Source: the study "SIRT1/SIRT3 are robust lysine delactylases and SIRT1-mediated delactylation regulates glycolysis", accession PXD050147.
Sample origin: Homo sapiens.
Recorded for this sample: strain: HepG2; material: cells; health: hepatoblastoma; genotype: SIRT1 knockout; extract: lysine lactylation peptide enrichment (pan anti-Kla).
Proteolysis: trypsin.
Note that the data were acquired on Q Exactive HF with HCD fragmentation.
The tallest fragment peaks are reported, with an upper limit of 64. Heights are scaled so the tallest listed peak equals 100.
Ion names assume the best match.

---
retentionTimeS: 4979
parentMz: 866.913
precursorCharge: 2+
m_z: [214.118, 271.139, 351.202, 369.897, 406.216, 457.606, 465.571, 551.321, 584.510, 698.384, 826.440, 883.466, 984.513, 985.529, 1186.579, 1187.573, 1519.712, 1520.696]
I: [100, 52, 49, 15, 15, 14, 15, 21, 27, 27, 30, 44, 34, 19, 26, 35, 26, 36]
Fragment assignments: y3 (351.202); y4 (551.321); y5 (698.384); y7 (826.440); y8 (883.466); y9 (984.513); y11 (1186.579); y14 (1519.712); b2 (214.118); b3 (271.139); y11 iso1 (1187.573)
Proposed peptide: NVGFESDTGGAFK[Lactyl]GFK
Confidence in the match: moderate, 75%